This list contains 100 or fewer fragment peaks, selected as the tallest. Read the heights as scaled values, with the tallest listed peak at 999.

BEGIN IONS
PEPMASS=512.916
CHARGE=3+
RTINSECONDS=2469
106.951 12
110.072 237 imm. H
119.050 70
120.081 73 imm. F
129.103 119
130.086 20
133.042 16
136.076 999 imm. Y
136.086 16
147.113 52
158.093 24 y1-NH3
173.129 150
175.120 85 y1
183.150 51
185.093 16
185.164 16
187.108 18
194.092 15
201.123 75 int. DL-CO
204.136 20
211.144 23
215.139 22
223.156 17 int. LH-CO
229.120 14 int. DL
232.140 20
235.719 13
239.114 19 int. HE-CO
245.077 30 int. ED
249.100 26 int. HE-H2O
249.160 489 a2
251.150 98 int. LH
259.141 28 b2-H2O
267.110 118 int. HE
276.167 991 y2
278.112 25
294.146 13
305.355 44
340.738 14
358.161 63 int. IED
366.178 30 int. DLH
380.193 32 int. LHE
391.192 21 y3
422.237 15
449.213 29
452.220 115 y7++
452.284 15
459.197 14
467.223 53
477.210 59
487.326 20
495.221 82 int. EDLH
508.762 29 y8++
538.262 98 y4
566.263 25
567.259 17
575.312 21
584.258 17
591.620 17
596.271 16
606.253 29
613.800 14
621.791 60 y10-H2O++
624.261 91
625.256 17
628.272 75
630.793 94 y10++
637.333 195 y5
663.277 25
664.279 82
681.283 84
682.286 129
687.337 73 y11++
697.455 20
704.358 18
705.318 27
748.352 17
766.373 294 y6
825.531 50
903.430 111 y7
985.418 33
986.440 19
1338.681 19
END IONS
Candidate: YIEDLHEVFDTR (very strong)
Backbone bonds with an ion: 10 of 11 | Order taken from the database: E3-D4

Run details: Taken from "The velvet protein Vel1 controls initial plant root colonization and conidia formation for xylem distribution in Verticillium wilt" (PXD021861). The biological material was derived from Verticillium dahliae JR2. The study characterises the four velvet proteins of the plant-pathogenic fungus Verticillium dahliae (Vel1, Vel2, Vel3, Vos1) in development, secondary metabolism and tomato infection. For the proteomics part, GFP-tagged velvet proteins were affinity-purified from vegetative mycelium with GFP-Trap beads and compared with free GFP and wild-type controls to find interaction partners. Sample conditions: strain: JR2; material: vegetative mycelium; medium: potato dextrose medium; time: 72 h growth; extract: GFP-Trap affinity pull-down eluate. Peptides were generated by digestion with trypsin. Instrument: Q Exactive HF, HCD.